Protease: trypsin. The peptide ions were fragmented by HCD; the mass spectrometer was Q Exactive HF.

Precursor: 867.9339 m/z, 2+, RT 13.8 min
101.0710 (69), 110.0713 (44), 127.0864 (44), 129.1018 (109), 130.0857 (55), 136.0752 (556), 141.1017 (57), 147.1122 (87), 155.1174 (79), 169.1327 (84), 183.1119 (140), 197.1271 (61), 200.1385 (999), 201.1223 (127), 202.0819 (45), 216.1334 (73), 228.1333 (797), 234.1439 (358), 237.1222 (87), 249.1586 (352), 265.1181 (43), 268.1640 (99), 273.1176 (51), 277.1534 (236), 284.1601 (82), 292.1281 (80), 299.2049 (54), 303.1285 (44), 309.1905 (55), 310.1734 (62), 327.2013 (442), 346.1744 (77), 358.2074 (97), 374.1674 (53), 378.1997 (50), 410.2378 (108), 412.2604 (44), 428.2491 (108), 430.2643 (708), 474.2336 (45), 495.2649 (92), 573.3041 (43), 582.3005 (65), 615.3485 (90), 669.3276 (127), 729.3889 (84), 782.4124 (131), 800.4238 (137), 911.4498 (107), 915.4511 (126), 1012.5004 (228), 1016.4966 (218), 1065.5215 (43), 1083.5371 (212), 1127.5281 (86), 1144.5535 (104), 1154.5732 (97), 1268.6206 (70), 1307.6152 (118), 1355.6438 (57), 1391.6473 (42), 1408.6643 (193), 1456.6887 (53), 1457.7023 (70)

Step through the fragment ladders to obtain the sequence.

Since the precursor at m/z 867.9339 has charge 2+, its neutral mass is 1733.853 Da.

y series | from C-terminus | start H2O + H+ (19.018):
y1 147.1122: +128.0944 = K
y2 234.1439: +87.0317 = S
y4 430.2643: +196.1204 = a gap (could be P + V, in either order)
y6 615.3485: +185.0842 = a gap (could be A + N, or G + Q, in either order)
y7 729.3889: +114.0404 = N
y8 800.4238: +71.0349 = A
y9 915.4511: +115.0273 = D
y10 1016.4966: +101.0455 = T
y11 1144.5535: +128.0569 = Q
y12 1307.6152: +163.0617 = Y
y13 1408.6643: +101.0491 = T
Spacing between the final y ion and MH+: 326.20 = residues not identified by this step

From the N-terminus, the b series, with one proton (1.007) as its origin:
b2 228.1333: +227.1260 = a gap (could be A + R, or L/I + N, or Q + V, in either order)
b3 327.2013: +99.0680 = V
b4 428.2491: +101.0478 = T

Sequence with mass gaps: [227.1260]VTYQTDAN[185.0842][196.1204]SK.

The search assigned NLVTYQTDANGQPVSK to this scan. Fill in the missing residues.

The gap of 227.1260 is NL, calculated 227.127.
The gap of 185.0842 is GQ, calculated 185.080.
The gap of 196.1204 is PV, calculated 196.121.
The peptide's calculated mass is 1733.858 Da.

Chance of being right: 0.99
Annotated peaks: 101.0710 is immonium Q, 129.1018 is y1-18, 130.0857 is y1-17, 136.0752 is immonium Y, 147.1122 is y1, 169.1327 is int. PV-28, 183.1119 is int. VT-18, 197.1271 is int. PV, 200.1385 is a2, 201.1223 is int. VT, 216.1334 is y2-18, 228.1333 is b2, 234.1439 is y2, 237.1222 is int. TY-28, 265.1181 is int. TY, 284.1601 is int. PVS, 292.1281 is int. YQ, 299.2049 is a3, 309.1905 is b3-18, 310.1734 is b3-17, 327.2013 is b3, 410.2378 is b4-18, 428.2491 is b4, 430.2643 is y4, 573.3041 is b5-18, 615.3485 is y6, 729.3889 is y7, 782.4124 is y8-18, 800.4238 is y8, 915.4511 is y9, 1016.4966 is y10, 1127.5281 is y11-17, 1144.5535 is y11, 1307.6152 is y12, 1391.6473 is y13-17, 1408.6643 is y13